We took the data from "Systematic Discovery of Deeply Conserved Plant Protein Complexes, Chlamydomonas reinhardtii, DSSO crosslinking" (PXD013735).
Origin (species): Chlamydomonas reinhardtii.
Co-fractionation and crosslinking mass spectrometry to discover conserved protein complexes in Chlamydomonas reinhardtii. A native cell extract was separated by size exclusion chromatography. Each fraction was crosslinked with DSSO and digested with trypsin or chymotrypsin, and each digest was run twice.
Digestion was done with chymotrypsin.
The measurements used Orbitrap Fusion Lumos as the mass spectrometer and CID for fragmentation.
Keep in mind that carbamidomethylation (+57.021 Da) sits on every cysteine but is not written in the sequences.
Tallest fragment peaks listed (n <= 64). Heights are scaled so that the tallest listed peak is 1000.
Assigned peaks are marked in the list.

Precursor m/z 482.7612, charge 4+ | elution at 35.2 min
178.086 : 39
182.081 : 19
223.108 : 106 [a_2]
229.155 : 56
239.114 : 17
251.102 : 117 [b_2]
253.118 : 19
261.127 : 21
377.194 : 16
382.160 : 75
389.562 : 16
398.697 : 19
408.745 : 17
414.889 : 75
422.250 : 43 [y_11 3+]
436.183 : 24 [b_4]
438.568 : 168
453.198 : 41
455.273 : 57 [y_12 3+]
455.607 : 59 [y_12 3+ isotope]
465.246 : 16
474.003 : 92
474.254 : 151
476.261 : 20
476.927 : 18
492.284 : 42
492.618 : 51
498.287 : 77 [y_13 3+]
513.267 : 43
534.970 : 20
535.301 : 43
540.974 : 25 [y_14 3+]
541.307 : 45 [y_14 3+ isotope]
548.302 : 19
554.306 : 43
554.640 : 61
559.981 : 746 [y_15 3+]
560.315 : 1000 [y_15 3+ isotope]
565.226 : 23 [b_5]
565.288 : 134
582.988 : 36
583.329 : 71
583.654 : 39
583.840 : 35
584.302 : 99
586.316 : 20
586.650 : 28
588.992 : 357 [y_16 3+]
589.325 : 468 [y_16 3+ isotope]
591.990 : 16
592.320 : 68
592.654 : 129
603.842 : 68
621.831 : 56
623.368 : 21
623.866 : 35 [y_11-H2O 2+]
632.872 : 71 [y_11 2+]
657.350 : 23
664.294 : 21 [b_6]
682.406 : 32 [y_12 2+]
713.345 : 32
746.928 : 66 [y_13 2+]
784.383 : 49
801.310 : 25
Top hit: YSGQEVVNLKGEKIQVH - very likely, 90%
Error: -0.3 ppm | Order not shown by the fragments: V7-H17